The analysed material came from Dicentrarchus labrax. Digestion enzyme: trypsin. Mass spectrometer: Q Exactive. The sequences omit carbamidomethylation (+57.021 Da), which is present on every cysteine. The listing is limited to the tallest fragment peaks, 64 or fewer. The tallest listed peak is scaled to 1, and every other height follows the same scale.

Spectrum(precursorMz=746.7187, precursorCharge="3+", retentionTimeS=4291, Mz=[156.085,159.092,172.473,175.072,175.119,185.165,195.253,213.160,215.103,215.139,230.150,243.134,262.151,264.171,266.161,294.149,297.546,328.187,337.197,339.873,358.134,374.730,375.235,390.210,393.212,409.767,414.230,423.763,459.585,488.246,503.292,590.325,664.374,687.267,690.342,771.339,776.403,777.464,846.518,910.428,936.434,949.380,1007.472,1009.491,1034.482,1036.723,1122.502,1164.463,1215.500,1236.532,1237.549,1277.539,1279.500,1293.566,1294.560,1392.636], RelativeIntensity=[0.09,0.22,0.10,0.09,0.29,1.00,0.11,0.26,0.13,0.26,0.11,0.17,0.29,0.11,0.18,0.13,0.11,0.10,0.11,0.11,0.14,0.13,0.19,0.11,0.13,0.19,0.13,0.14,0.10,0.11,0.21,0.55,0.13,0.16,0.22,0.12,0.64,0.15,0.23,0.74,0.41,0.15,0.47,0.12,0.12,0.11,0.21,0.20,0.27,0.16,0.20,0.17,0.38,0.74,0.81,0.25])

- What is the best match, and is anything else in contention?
  1) HKTPVIAVVGNDACWSQISR, secure

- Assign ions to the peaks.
  1294.560 (y11 iso1), 1293.566 (y11), 776.403 (y6), 590.325 (y5), 1007.472 (y8), 936.434 (y7), 175.119 (y1), 262.151 (y2), 1392.636 (y12), 846.518 (b8), 159.092 (immonium W), 503.292 (y4), 1122.502 (y9), 375.235 (y3), 266.161 (b2), 1236.532 (y10), 358.134 (internal-GNDA), 423.763 (b8²⁺)

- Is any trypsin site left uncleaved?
  The missed-cleavage count is 1, with no cut after K2.

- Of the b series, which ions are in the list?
  b2 and b8.

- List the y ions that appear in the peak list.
  y1, y2, y3, y4, y5, y6, y7, y8, y9, y10, y11 and y12.